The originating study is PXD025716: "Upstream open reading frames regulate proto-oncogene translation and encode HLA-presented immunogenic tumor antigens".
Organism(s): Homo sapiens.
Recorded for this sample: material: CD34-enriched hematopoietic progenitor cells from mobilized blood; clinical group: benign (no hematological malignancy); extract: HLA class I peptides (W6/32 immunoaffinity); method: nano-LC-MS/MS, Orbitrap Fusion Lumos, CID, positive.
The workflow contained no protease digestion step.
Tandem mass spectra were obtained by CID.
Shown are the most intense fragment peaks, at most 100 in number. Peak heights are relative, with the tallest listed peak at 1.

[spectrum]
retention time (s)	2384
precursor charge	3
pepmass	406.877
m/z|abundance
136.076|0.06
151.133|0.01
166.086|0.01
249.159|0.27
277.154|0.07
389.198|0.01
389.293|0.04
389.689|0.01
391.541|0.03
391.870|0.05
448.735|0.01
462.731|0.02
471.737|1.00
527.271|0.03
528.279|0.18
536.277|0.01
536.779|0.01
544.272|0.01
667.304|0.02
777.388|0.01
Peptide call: YIFKERESF
Probability: 0.99
Other contenders: none
Molecular formula: C58H83N13O16 | Calculated mass: 1217.6081 Da | Intensity explained: 90% | Source protein: Activating signal cointegrator 1 complex subunit 1 (ASCC1, Q8N9N2) | Protein positions: 332-340 | Species: Homo sapiens
Peak assignments: y7++ 471.737; a2 249.159; y8++ 528.279; b2 277.154; Imm-Y 136.076; b8++ 527.271; y7-H2O++ 462.731; y5 667.304; y1 166.086; y6-H2O 777.388; y6-H2O++ 389.198; y6-NH3++ 389.689